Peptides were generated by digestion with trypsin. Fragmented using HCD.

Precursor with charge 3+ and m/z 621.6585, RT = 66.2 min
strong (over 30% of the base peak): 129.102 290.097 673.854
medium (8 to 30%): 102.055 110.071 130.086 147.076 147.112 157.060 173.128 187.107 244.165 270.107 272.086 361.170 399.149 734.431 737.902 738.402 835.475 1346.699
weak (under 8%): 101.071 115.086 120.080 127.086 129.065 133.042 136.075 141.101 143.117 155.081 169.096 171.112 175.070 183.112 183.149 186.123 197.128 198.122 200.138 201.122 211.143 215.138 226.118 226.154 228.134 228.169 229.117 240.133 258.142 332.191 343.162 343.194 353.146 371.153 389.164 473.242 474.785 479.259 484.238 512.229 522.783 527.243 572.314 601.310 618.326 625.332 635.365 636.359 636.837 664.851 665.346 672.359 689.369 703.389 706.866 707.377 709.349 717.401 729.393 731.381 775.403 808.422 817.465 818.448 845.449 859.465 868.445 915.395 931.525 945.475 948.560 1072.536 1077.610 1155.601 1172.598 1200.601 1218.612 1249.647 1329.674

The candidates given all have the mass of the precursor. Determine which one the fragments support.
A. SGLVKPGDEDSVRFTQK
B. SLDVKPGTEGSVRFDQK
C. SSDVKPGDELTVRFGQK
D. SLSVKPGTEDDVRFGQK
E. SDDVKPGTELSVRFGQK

SSDVKPGDELTVRFGQK, labeled C. How many b and y ions does each candidate match? 2 for A, 2 for B, 19 for C, 7 for D and 6 for E.

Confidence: 99%
Peak assignments: [(101.071, "imm(Q)"), (102.055, "imm(E)"), (120.080, "imm(F)"), (127.086, "internal PG-CO"), (129.102, "y1-H2O"), (130.086, "y1-NH3"), (147.076, "a2"), (147.112, "y1"), (155.081, "internal PG"), (157.060, "b2-H2O"), (173.128, "internal TV-CO"), (175.070, "b2"), (183.112, "internal TV-H2O"), (197.128, "internal LT-H2O"), (201.122, "internal TV"), (215.138, "internal LT"), (226.154, "internal KP"), (228.169, "internal VK"), (240.133, "y4++"), (258.142, "y2-NH3"), (270.107, "internal PGD"), (272.086, "b3-H2O"), (290.097, "b3"), (332.191, "y3"), (343.194, "internal DVK"), (361.170, "a4"), (371.153, "b4-H2O"), (389.164, "b4"), (399.149, "internal PGDE"), (474.785, "y8++"), (479.259, "y4"), (625.332, "y11++"), (635.365, "y5"), (664.851, "y12-H2O++"), (665.346, "y12-NH3++"), (673.854, "y12++"), (717.401, "y6-NH3"), (729.393, "y13-NH3++"), (734.431, "y6"), (737.902, "y13++"), (738.402, "y13++ 13C"), (817.465, "y7-H2O"), (818.448, "y7-NH3"), (835.475, "y7"), (915.395, "b9"), (931.525, "y8-NH3"), (948.560, "y8"), (1077.610, "y9"), (1249.647, "y11"), (1329.674, "y12-NH3"), (1346.699, "y12")]